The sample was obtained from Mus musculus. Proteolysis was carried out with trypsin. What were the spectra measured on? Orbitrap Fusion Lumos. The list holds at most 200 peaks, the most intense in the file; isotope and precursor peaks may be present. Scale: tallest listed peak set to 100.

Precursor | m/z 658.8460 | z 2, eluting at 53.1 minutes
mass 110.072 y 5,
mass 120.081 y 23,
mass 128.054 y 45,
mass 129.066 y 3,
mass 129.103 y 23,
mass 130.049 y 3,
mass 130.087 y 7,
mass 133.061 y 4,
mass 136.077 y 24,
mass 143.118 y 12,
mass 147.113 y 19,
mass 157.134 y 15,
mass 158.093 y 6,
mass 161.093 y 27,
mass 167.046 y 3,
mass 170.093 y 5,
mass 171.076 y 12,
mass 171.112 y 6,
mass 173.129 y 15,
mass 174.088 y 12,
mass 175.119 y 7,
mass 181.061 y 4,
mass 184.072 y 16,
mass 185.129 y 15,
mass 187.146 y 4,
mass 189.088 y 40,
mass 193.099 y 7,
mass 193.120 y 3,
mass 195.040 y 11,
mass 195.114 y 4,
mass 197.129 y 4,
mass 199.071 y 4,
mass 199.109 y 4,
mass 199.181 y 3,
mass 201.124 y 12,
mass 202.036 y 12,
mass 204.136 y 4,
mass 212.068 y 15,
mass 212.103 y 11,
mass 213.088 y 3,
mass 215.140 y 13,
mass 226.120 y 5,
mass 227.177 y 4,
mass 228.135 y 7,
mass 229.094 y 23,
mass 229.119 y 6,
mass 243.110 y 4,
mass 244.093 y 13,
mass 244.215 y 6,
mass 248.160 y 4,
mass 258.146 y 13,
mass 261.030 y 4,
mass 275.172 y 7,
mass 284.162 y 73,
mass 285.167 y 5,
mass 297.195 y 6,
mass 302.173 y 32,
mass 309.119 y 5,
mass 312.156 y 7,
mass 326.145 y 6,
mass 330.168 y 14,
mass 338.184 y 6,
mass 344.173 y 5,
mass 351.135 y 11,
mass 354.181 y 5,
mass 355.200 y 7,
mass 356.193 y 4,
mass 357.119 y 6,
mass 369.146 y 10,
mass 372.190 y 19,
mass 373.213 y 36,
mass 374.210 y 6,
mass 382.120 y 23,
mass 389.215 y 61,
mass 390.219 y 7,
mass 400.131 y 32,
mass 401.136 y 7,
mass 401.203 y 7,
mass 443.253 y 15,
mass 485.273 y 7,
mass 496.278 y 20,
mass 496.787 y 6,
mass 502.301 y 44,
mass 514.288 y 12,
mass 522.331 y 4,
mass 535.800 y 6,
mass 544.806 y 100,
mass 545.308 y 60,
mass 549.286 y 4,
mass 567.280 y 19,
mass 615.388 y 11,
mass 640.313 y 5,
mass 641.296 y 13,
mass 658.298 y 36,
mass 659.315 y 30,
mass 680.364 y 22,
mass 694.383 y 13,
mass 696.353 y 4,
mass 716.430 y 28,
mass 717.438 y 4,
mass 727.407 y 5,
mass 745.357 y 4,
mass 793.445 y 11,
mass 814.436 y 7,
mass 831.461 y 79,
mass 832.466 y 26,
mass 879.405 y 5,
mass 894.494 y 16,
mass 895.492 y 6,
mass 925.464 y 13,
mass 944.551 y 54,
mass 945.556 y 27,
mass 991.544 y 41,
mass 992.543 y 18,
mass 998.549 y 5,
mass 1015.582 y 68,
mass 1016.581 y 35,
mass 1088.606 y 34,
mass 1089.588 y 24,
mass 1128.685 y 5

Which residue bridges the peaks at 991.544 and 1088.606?
Here the gap is 97.062, a match for proline (P) with its residue mass of 97.053.

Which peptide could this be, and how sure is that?
NNPPTLIGDFTK
Posterior probability: 99%
Could also be: none

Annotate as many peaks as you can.
Imm-F 120.081
y1-H2O 129.103
y1-NH3 130.087
y1 147.113
b2-NH3 212.068
b2 229.094
y2 248.160
b3-NH3 309.119
b3 326.145
y9²⁺ 496.278
PPTLI internal 522.331
y10-H2O²⁺ 535.800
y10²⁺ 544.806
y10²⁺+i 545.308
y5 567.280
y6 680.364
y7 793.445
y8 894.494
y8+i 895.492
y9 991.544
y9+i 992.543
y10 1088.606

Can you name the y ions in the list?
y1, y2, y5, y6, y7, y8, y9 and y10.

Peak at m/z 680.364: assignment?
Peak at m/z 680.364, assigned y6: the last 6 residues (IGDFTK), charge 1+.

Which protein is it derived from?
Serine/threonine-protein kinase 26 (Stk26, Q99JT2), residues 234 to 245.

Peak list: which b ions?
b2 and b3.